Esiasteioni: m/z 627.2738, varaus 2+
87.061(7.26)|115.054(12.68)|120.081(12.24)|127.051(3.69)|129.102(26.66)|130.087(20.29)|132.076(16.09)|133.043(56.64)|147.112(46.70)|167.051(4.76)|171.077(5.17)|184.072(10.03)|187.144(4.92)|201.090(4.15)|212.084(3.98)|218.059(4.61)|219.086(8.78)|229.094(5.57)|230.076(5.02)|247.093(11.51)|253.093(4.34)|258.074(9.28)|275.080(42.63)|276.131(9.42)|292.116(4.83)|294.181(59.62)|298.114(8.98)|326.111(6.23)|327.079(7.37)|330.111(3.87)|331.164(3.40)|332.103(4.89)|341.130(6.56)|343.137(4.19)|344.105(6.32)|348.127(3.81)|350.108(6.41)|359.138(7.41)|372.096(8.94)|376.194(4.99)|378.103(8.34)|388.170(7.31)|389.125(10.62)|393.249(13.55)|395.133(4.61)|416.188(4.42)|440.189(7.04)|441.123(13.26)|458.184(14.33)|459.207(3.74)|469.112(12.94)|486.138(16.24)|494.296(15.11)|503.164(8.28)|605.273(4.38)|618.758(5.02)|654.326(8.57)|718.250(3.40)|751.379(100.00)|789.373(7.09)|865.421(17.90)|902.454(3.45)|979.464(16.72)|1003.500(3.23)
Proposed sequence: GGC(+57.02)NNPC(+57.02)TVFK, probability 0.99
Chemical formula: C51H80N16O17S2; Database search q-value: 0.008; Precursor neutral mass: 1252.533 Da; Termini: one end was not made by the enzyme; Order not fixed by the main ion series: G1-C3
Ions assigned:
- y1+, 147.112
- y2+, 294.181
- y3+, 393.249
- y4+, 494.296
- y5+, 654.326
- y6+, 751.379
- y6++, 376.194
- y7+, 865.421
- y8+, 979.464
- b3+, 275.080
- b4+, 389.125
- b5+, 503.164
- y1-H2O+, 129.102
- y1-NH3+, 130.087
- b4-NH3+, 372.096
- b5-NH3+, 486.138
- p-NH3++, 618.758
- internal-GC(+57.02), 218.059
- internal-NN, 229.094
- internal-GC(+57.02)N, 332.103
- internal-PC(+57.02)T, 359.138
- internal-PC(+57.02)TVF, 605.273
- imm(F), 120.081
- imm(C(cam)), 133.043

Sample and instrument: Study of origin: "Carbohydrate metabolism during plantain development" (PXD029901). In terms of species, the sample is from Musa AAB Group. Lyophilized fruit pulp; phenol extraction with ammonium acetate precipitation; 20 µg protein trypsin digested, C18 spin column cleanup; Ultimate 3000 UPLC with Q Exactive Orbitrap; label-free quantification in Progenesis with Mascot search. The sample: material: fruit pulp; extract: phenol extraction, ammonium acetate precipitation, tryptic digest. Digested with trypsin. Spectra were acquired on Q Exactive.